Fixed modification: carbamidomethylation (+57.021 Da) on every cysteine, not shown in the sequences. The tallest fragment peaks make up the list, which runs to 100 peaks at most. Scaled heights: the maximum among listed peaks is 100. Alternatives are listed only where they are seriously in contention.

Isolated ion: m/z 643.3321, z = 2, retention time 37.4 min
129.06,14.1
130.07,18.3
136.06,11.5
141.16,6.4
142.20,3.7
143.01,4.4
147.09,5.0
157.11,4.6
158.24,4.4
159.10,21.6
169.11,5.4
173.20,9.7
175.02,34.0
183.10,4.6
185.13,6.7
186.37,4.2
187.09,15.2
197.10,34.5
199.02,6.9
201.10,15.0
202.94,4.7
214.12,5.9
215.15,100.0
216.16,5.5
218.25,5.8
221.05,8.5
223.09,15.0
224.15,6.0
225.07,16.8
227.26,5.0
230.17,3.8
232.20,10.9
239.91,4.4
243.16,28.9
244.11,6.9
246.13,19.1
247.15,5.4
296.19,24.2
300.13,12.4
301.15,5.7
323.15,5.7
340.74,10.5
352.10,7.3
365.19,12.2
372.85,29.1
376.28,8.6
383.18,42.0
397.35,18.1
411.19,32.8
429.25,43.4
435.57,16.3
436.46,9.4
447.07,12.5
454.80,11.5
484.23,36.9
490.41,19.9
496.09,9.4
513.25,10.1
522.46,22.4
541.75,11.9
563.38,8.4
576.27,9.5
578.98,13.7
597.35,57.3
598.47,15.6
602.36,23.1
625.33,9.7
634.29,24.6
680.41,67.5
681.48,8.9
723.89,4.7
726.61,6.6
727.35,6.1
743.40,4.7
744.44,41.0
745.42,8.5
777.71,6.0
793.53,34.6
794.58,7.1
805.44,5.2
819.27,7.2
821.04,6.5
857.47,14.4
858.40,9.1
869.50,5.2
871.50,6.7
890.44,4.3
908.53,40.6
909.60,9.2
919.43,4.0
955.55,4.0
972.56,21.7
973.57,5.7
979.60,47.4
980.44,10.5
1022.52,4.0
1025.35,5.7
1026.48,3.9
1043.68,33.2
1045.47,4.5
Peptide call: ELADIM(+15.99)LTHAR, 0.99
Modified residues: oxidation on M6
Molecular formula: C54H92N16O18S
Monoisotopic mass: 1284.6496 Da
Precursor mass error: +0.0 ppm
Protein: Anthranilate phosphoribosyltransferase (trpD, A0R048)
Protein positions: 75-85
Taxon: Mycolicibacterium smegmatis
Precursor neutral mass: 1284.650 Da
Residues whose order the peaks leave open: none
Ion assignments:
- a2, 215.15
- y5, 597.35
- b4, 429.25
- y3, 383.18
- y6, 744.44
- y4, 484.23
- y1, 175.02
- y9, 1043.68
- b4-H2O, 411.19
- y6++, 372.85
- b2, 243.16
- precursor-H2O++, 634.29
- b3-H2O, 296.19
- y9++, 522.46
- y8, 972.56
- y2, 246.13
- b2-H2O, 225.07
- y5 iso1, 598.47
- y7, 857.47
- y10++, 578.98
- y3-H2O, 365.19
- y7 iso1, 858.40
- y6 iso1, 745.42
- y6-NH3, 727.35
- y8 iso1, 973.57
- y1-H2O, 157.11
- y8-NH3, 955.55
- b9-H2O, 1022.52

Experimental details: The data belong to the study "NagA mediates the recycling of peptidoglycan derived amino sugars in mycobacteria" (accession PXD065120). Sample organism: Mycolicibacterium smegmatis. Sample details: material: whole cells; medium: Middlebrook 7H9; time: mid-exponential phase (OD600 0.8); genotype: nagA deletion mutant. The proteins had been digested by trypsin. The data come from Orbitrap Fusion. Fragment tolerance: 0.5 m/z.